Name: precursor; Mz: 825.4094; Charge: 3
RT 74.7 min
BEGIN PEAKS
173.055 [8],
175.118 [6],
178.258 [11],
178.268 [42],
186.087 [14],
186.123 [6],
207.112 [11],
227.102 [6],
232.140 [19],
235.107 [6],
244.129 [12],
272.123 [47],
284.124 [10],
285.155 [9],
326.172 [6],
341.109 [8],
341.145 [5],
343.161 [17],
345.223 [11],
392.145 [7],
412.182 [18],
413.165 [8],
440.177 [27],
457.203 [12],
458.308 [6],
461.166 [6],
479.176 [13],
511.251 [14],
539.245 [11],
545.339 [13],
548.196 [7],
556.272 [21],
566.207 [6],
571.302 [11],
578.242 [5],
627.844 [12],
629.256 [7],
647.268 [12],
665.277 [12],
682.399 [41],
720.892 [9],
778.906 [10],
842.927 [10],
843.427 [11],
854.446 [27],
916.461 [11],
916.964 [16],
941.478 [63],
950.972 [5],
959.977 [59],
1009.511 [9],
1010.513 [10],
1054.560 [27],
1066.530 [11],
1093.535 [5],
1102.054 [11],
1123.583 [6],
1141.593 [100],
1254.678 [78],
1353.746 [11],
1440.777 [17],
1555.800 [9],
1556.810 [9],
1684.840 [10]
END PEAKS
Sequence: DGVANVSFEDSVISLSGDHSIIGR, 0.99
Molecular formula: C105H168N30O39; Monoisotopic mass: 2473.2085 Da; Error: -0.9 ppm; Share of listed intensity explained: 80%; Cleavages seen: 21 of 23; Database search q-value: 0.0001; From protein: Superoxide dismutase [Cu-Zn] (SOD1, A0A096NQK0); Residues: 93-116; Order taken from the database: D1-G2, G17-D18
Marked peaks: 173.055 = b2, 175.118 = y1, 186.087 = internal AN, 207.112 = internal SF-CO, 232.140 = y2, 235.107 = internal SF, 244.129 = a3, 272.123 = b3, 285.155 = internal VAN, 343.161 = b4, 345.223 = y3, 392.145 = internal FED, 440.177 = b5-NH3, 457.203 = b5, 458.308 = y4, 479.176 = internal SFED, 539.245 = b6-NH3, 545.339 = y5, 556.272 = b6, 571.302 = y11²⁺, 627.844 = y12²⁺, 682.399 = y6, 720.892 = y14²⁺, 842.927 = y16²⁺, 843.427 = y16²⁺+i, 854.446 = y8, 916.461 = y17²⁺, 916.964 = y17²⁺+i, 941.478 = y9, 950.972 = y18-H2O²⁺, 959.977 = y18²⁺, 1009.511 = y19²⁺, 1054.560 = y10, 1066.530 = y20²⁺, 1093.535 = y21-NH3²⁺, 1102.054 = y21²⁺, 1123.583 = y11-H2O, 1141.593 = y11, 1254.678 = y12, 1353.746 = y13, 1440.777 = y14, 1555.800 = y15, 1556.810 = y15+i, 1684.840 = y16

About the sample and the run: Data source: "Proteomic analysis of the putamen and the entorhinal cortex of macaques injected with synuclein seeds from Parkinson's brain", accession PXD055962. The protease here was trypsin. Recorded with HCD fragmentation (instrument: Orbitrap Fusion Lumos).